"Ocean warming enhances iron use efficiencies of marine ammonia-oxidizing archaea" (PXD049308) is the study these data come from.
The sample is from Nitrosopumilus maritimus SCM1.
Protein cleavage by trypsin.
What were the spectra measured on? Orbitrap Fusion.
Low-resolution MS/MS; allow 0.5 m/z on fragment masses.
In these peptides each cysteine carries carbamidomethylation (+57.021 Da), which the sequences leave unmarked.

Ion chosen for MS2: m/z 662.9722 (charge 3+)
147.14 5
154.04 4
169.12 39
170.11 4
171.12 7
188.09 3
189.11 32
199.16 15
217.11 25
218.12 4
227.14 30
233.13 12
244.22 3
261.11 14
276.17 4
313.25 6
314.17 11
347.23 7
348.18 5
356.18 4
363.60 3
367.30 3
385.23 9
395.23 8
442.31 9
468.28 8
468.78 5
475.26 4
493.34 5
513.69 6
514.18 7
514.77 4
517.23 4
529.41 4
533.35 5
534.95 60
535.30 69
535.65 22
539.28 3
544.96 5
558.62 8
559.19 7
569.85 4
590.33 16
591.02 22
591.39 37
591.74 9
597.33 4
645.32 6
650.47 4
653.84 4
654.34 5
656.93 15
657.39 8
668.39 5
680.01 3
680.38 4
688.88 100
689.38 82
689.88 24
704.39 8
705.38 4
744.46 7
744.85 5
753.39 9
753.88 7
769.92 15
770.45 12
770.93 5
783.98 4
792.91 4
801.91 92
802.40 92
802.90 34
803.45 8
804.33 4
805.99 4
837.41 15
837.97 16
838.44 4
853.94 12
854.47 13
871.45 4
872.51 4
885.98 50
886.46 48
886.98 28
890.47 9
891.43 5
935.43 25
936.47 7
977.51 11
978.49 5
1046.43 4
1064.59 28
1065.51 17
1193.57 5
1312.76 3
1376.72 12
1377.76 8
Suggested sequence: SEPAPEPSKEPQM(ox)SEAEK
Confidence: secure, 99%
Runners-up: n/a
Chemical formula: C82H131N21O34S
Theoretical neutral mass: 1985.8888 Da
Error: +3.0 ppm
Intensity explained: 40%
Stretches of unproven order: S1-E2, P7-K9, P11-E15
Identified fragments: 147.14: y1+, 189.11: a2+, 199.16: b2-H2O+, 217.11: b2+, 276.17: y2+, 314.17: b3+, 347.23: y3+, 385.23: b4+, 468.28: y8++, 535.30: y14+++, 558.62: y15+++, 591.39: y16+++, 688.88: y12++, 753.39: y13++, 801.91: y14++, 837.41: y15++, 885.98: y16++, 935.43: y8+, 936.47: y8+ 13C, 1064.59: y9+, 1065.51: y9+ 13C, 1376.72: y12+, 1377.76: y12+ 13C